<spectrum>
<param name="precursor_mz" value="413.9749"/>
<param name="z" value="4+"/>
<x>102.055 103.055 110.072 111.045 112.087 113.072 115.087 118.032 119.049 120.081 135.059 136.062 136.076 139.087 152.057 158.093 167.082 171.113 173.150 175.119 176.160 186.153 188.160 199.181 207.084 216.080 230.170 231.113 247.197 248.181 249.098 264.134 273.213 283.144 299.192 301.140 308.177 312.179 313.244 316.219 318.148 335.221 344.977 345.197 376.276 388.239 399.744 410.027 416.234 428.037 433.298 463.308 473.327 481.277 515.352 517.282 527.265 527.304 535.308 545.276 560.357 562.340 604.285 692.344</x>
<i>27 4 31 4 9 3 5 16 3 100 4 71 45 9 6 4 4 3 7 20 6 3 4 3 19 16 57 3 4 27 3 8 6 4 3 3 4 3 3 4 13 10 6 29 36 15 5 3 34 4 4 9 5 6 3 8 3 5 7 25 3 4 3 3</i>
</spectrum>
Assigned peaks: 376.276 [y1 +K(tmt)]; 335.221 [y3^2+ +HR]; 399.744 [y4^2+ +E]; 481.277 [y5^2+ +Y]; 345.197 [b1 +(tmt)-D]; 416.234 [b2 +A]; 545.276 [b3 +E]; 692.344 [b4 +F]; 515.352 [y2-NH3]; 527.265 [b3-H2O]; 388.239 [a2]; 517.282 [a3]; 102.055 [imm E]; 110.072 [imm H]; 112.087 [imm R-NH3]; 120.081 [imm F]; 136.076 [imm Y]; 230.170 [cleaved tag]
Peptide matches:
1. (tmt)-DAEFYEHRK(tmt): near certain, 99%
Modifications: a TMT 6/10/11-plex tag on the N-terminus and a TMT 6/10/11-plex tag on K9 | Precursor mass error: -1.2 ppm | Protein: Bifunctional 3'-phosphoadenosine 5'-phosphosulfate synthase 2 (PAPSS2, O95340) | Protein positions: 330-338 | Organism: Homo sapiens

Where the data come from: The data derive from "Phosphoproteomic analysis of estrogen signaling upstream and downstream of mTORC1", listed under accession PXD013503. The biological material was derived from Homo sapiens. Sample conditions: strain: MCF-7; material: cells; mixed conditions: estrogen; estrogen plus rapamycin. The mass spectrometer was Q Exactive.